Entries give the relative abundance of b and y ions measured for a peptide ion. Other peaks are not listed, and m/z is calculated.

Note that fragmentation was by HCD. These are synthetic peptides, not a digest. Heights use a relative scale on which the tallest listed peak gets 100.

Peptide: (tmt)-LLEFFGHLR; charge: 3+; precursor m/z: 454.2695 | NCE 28
175.119	8	y1
213.135	13	y3++
241.645	15	y4++
288.203	10	y2
315.180	29	y5++
343.254	13	b1
388.714	14	y6++
425.262	15	y3
453.235	1	y7++
456.338	31	b2
482.283	100	y4
537.303	2	b7++
585.381	95	b3
629.352	52	y5
732.449	59	b4
776.420	11	y6
879.518	4	b5
905.463	1	y7
936.539	6	b6

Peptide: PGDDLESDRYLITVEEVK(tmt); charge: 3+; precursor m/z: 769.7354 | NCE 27
155.081	6	b2
270.108	12	b3
376.276	75	y1
385.135	25	b4
416.753	6	y5++
475.344	75	y2
574.746	19	b10++
604.387	56	y3
627.262	6	b6
631.288	62	b11++
687.830	62	b12++
733.429	100	y4
738.354	69	b13++
739.943	6	y10++
787.888	19	b14++
832.498	31	y5
840.972	19	y12++
852.410	38	b15++
905.493	19	y13++
916.931	25	b16++
933.545	31	y6
962.035	19	y14++
966.465	6	b17++
1019.549	6	y15++
1077.062	6	y16++
1105.573	19	y17++
1261.570	12	b11
1374.654	12	b12

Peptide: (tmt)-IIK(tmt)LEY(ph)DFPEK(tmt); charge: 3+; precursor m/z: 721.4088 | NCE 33
301.689	6	y3++
343.254	13	b1
376.276	35	y1
407.302	13	b3++
456.338	8	b2
463.844	12	b4++
505.318	4	y2
528.365	21	b5++
602.371	34	y3
649.880	10	b6++
707.393	100	b7++
749.440	40	y4
780.928	28	b8++
853.944	9	y9++
864.466	4	y5
893.975	6	b10++
910.486	11	y10++

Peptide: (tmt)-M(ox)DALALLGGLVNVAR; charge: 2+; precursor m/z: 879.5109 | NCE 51
175.119	100	y1
246.156	18	y2
345.224	13	y3
377.206	2	b1
459.267	10	y4
492.233	11	b2
558.336	10	y5
563.270	11	b3
671.420	3	y6
676.354	14	b4
728.441	5	y7
747.391	22	b5
785.463	12	y8
860.475	8	b6
898.547	8	y9
1011.631	5	y10
1082.668	7	y11
1195.752	3	y12
1266.789	9	y13
1381.816	3	y14

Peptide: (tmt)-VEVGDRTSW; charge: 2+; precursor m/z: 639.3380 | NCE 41
205.097	29	y1
292.129	21	y2
329.239	43	b1
393.177	2	y3
443.253	25	b6++
458.281	100	b2
493.777	4	b7++
537.293	14	b8++
549.278	59	y4
557.350	40	b3
614.371	28	b4
664.305	3	y5
721.326	13	y6
729.398	77	b5
820.395	36	y7
949.437	25	y8

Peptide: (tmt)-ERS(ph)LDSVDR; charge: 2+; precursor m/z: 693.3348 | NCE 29
175.119	100	y1
290.146	4	y2
359.213	8	b1
389.214	4	y3
476.246	83	y4
514.232	3	y8++
515.314	12	b2
591.273	5	y5
606.279	9	b8++
704.357	9	y6
795.396	2	b4
871.356	5	y7
910.423	29	b5
1096.524	2	b7
1211.551	28	b8